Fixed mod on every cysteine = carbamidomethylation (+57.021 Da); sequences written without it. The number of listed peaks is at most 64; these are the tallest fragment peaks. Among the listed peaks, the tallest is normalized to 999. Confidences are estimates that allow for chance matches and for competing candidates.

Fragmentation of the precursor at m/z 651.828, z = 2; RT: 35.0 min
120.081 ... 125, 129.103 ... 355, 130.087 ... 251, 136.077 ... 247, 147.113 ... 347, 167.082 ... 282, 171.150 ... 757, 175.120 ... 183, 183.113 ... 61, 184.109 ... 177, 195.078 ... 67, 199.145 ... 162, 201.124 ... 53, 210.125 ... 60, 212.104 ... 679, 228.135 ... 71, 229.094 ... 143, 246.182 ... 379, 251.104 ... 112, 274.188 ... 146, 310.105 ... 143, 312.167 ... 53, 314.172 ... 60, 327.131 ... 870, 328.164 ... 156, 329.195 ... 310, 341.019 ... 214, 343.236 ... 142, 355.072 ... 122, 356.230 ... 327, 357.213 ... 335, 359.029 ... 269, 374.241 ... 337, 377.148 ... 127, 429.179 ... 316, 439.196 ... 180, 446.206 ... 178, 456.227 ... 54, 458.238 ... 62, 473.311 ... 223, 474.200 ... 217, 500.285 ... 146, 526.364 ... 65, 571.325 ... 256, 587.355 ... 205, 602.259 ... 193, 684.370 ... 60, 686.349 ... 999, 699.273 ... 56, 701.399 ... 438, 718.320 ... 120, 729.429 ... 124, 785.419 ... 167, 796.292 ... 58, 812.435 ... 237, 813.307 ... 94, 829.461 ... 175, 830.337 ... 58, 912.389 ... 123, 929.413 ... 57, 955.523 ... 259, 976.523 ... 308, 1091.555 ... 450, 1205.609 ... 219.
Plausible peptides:
- PNDFQNNVQVK | 99%
Calculated mass: 1301.6364 Da; Backbone bonds with an ion: 9 of 10; From protein: Protein OS-9 (OS9, Q13438); Residues: 347-357; Species: Homo sapiens; Precursor neutral mass: 1301.641 Da; Order taken from the database: P1-N2
Ion assignments:
120.081	Imm-F
129.103	y1-H2O
130.087	y1-NH3
147.113	y1
184.109	a2
195.078	b2-NH3
212.104	b2
228.135	int(VQ)
229.094	int(NN)
246.182	y2
310.105	b3-NH3
327.131	b3
328.164	int(NNV)
356.230	y3-H2O
357.213	y3-NH3
374.241	y3
377.148	int(NDF)
446.206	a4
473.311	y4
474.200	b4
587.355	y5
602.259	b5
684.370	y6-NH3
699.273	b6-NH3
701.399	y6
812.435	y7-NH3
829.461	y7
912.389	b8-NH3
929.413	b8
976.523	y8
1091.555	y9

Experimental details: The biological material was derived from Homo sapiens. The peptide ions were fragmented by HCD.